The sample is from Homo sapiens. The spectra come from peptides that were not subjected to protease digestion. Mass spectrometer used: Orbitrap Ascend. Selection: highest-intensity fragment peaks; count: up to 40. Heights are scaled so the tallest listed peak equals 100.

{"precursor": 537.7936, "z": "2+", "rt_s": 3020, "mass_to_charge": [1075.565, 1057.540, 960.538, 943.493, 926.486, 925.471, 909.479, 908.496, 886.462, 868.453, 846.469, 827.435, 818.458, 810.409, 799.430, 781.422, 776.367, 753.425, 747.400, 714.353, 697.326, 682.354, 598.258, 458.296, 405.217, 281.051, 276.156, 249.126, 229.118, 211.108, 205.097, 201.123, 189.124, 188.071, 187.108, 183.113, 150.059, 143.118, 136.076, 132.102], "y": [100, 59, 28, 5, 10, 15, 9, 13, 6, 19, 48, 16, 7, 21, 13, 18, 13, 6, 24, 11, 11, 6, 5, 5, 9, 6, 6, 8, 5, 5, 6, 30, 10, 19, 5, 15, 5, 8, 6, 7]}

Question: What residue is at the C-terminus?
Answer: Leucine or isoleucine [L/I].

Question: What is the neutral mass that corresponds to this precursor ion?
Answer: Computed: 1073.573 Da. Method: (m/z − 1.00728) × 2.

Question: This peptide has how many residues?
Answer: Its length is 10 residues.

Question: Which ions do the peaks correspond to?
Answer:
m/z 132.102: y1
m/z 189.124: y2
m/z 201.123: a2
m/z 211.108: b2-H2O
m/z 229.118: b2
m/z 276.156: y3
m/z 682.354: b6-H2O
m/z 747.400: y7
m/z 781.422: b7-H2O
m/z 799.430: b7
m/z 846.469: y8
m/z 868.453: b8-H2O
m/z 886.462: b8
m/z 925.471: b9-H2O
m/z 943.493: b9

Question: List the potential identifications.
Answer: EVVSREVSGI
Reliability: very high, 99%
Close rivals: none

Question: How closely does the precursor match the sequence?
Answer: m/z calculated: 537.7931. Resulting error: +0.9 ppm.

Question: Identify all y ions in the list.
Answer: y1, y2, y3, y7 and y8.

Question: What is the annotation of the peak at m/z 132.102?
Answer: At m/z 132.102 the ion is y1, which denotes the last residue (I), charge 1+.

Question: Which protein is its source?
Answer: Prelamin-A/C (LMNA, P02545), residues 68 to 77.